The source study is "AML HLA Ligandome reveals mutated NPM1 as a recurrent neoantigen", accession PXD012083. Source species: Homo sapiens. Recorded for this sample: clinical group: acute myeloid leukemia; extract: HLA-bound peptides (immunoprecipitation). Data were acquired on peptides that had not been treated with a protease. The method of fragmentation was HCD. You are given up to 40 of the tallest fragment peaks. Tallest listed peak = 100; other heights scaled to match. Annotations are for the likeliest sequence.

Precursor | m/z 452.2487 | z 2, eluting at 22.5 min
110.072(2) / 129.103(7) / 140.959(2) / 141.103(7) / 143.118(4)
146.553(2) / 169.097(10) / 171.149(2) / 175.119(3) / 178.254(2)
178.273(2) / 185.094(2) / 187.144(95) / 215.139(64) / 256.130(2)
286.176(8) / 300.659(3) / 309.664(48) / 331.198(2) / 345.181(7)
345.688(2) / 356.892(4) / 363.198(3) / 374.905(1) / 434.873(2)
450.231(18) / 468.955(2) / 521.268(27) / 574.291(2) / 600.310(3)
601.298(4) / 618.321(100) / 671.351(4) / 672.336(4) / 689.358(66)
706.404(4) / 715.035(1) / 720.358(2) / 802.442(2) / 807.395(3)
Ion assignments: 175.119 y1, 363.198 y3, 450.231 y4, 521.268 y5, 618.321 y6, 309.664 y6 2+, 689.358 y7, 345.181 y7 2+, 802.442 y8, 215.139 b2, 286.176 b3, 600.310 y6-H2O, 601.298 y6-NH3, 300.659 y6-H2O 2+, 671.351 y7-H2O, 672.336 y7-NH3, 187.144 a2, 141.103 int AP-CO, 169.097 int AP, 256.130 int PAS
Interpretation: TLAPASTSR
How sure: high
Lower-ranked matches: none found
Calculated mass: 902.4821 Da; Error: +0.8 ppm; Matched intensity: 90%; Bonds covered: 7 of 8; Source protein: Lysine-specific demethylase 6B (KDM6B, O15054); Protein positions: 1635-1643; Residues the ladder does not order: T7-S8